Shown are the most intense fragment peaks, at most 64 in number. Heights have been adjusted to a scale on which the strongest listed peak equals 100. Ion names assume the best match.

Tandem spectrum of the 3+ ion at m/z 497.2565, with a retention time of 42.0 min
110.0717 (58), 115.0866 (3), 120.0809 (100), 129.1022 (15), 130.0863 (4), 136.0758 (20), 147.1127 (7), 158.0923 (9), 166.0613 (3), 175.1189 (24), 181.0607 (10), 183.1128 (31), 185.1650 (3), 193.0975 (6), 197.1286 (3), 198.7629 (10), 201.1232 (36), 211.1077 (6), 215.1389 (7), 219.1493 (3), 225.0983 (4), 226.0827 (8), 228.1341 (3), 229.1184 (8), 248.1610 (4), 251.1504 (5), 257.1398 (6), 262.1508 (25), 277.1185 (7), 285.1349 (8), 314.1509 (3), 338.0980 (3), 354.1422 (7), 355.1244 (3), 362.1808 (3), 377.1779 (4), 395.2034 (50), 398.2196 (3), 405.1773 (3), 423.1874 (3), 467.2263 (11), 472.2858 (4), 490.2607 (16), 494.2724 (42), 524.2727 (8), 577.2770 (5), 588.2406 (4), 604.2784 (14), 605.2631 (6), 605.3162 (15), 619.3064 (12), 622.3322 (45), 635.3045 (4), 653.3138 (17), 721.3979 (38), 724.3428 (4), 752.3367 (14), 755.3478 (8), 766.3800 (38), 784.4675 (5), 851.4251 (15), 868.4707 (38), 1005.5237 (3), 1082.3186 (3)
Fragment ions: y1+ = 175.1189, y3+ = 395.2034, y4+ = 494.2724, y5+ = 622.3322, y6+ = 721.3979, y7+ = 868.4707, y8+ = 1005.5237, y1-NH3+ = 158.0923, b2-H2O+ = 225.0983, b2-NH3+ = 226.0827, b3-H2O+ = 354.1422, b3-NH3+ = 355.1244, b4-H2O+ = 467.2263, b5-H2O+ = 604.2784, b5-NH3+ = 605.2631, b6-NH3+ = 752.3367, int. VQ = 228.1341, int. IH = 251.1504, int. HF-CO = 257.1398, int. HF = 285.1349, int. IHF = 398.2196, imm H = 110.0717, imm F = 120.0809, imm Y = 136.0758
Candidates:
  QNEIHFVQVGYR (99%)
Modified residues: none; Elemental formula: C67H100N20O19; Calculated mass: 1488.7474 Da; Precursor error: +0.2 ppm; Intensity explained: 58%; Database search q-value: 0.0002; Source protein: Hepatopoietin-A (A0A3Q0KP79); Order not fixed by the main ion series: Q1-I4, G10-Y11

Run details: The biological source of the sample is Schistosoma mansoni. The peptides come from proteins digested with trypsin.